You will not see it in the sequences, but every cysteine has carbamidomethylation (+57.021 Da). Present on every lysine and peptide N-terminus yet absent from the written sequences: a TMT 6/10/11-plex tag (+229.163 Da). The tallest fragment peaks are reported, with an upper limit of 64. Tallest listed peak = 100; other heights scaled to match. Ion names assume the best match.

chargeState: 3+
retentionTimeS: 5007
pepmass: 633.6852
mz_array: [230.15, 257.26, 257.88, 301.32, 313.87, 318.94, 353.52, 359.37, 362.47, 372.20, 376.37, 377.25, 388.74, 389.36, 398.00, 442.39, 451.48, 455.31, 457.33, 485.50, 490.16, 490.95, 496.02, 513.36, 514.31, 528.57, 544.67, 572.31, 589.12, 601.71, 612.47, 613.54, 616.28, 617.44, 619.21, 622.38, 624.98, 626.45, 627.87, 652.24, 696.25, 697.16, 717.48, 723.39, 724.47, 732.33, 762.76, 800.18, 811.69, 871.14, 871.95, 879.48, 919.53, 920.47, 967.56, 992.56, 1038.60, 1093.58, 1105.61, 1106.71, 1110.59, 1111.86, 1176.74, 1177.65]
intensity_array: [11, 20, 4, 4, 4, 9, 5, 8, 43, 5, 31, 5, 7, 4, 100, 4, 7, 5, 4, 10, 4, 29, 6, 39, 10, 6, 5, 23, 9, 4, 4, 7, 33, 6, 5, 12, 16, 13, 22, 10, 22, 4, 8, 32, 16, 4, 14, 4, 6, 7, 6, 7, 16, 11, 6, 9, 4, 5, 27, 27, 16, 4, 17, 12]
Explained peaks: y2++ at 257.26, b1 at 301.32, y3++ at 313.87, y4++ at 362.47, b2 at 372.20, y1 at 376.37, y1 iso1 at 377.25, y5++ at 398.00, b7-H2O++ at 451.48, y6++ at 455.31, a3 at 457.33, b3 at 485.50, y7++ at 490.95, b8++ at 496.02, y2 at 513.36, y2 iso1 at 514.31, b10++ at 589.12, b4 at 616.28, b4 iso1 at 617.44, y3 at 626.45, precursor-H2O+++ at 627.87, b5 at 717.48, y4 at 723.39, y4 iso1 at 724.47, b13++ at 762.76, y13++ at 800.18, b7 at 919.53, b7 iso1 at 920.47, b9 at 1105.61, b10 at 1176.74, b10 iso1 at 1177.65
Possible peptides:
* AALMTSDADAPIHK (very strong)
Mods: only the fixed ones | Elemental formula: C77[13C]8H141N19[15N]2O25S | Theoretical neutral mass: 1898.0337 Da | Mass error: +0.0 ppm | Matched intensity: 67% | Backbone bonds with an ion: 12 of 13 | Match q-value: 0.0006 | Source protein: 4-alpha-glucanotransferase (PAPYR_1866, A0ABQ8UTR8) | Organism: Paratrimastix pyriformis | Termini: one end was not made by the enzyme | Order not shown by the fragments: S6-D7

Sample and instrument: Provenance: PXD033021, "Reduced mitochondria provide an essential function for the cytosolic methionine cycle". Derived from Paratrimastix pyriformis. Proteolytic enzyme: trypsin. Peptides were fragmented with CID and the spectra were recorded on Orbitrap Fusion. Fragment masses are of low resolution, good to about 0.5 m/z.